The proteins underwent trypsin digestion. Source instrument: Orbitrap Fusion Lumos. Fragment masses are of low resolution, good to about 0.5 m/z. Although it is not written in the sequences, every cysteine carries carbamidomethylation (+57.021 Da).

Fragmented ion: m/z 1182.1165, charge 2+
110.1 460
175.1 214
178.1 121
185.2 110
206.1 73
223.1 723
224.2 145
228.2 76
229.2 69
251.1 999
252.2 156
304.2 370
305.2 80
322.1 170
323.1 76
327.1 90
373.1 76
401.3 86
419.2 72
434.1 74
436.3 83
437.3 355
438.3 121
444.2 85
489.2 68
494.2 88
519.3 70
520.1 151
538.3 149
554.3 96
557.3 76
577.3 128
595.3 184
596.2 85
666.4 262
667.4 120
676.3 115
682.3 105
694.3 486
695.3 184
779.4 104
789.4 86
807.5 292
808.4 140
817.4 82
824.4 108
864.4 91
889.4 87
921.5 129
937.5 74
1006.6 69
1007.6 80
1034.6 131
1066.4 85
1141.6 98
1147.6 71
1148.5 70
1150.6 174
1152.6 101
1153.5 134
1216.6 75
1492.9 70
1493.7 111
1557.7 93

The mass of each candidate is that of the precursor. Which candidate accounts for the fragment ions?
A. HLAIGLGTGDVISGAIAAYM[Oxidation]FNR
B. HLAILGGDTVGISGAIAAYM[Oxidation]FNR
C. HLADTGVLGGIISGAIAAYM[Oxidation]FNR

Best fit: C

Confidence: very strong, 99%
What each peak is:
- 175.1: y1+
- 223.1: a2+
- 251.1: b2+
- 304.2: b3-H2O+
- 322.1: b3+
- 436.3: y3+
- 437.3: b4+
- 438.3: b4+ isotope
- 520.1: b5-H2O+
- 538.3: b5+
- 577.3: b6-H2O+
- 595.3: b6+
- 596.2: b6+ isotope
- 666.4: a7+
- 676.3: b7-H2O+
- 694.3: b7+
- 695.3: b7+ isotope
- 779.4: a8+ or y15++
- 789.4: b8-H2O+
- 807.5: b8+
- 808.4: b8+ isotope
- 817.4: y6+
- 864.4: b9+
- 921.5: b10+
- 1006.6: a11+
- 1034.6: b11+
- 1147.6: b12+